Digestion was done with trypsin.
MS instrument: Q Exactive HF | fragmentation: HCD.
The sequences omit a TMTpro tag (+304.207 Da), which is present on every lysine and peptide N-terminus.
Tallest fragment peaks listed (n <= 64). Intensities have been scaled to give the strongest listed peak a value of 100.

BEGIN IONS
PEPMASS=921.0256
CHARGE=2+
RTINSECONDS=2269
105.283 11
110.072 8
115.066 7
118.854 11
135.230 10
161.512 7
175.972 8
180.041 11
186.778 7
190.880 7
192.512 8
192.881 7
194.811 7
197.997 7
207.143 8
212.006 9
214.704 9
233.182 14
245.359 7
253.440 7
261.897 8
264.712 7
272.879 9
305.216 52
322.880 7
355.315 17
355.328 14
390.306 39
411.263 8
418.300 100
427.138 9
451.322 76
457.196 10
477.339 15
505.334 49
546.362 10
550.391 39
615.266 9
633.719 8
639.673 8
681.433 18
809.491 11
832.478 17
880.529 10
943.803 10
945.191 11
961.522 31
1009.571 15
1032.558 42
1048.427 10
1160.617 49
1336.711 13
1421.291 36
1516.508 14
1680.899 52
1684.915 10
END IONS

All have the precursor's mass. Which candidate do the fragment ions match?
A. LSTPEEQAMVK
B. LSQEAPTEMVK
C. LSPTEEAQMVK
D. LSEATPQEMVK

C, namely LSPTEEAQMVK. Count of matched b and y ions: 11 for A, 7 for B, 13 for C and 7 for D.

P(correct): 99%
Annotation: b1 = 418.300 | y1 = 451.322 | whole tag = 305.216 | b2 = 505.334 | b8 = 1160.617 | b7 = 1032.558 | a1 = 390.306 | y2 = 550.391 | b6 = 961.522 | y3 = 681.433 | b5 = 832.478 | a2 = 477.339 | y6 = 1009.571 | y9 = 1336.711 | y4 = 809.491 | int PTEE = 457.196 | y5 = 880.529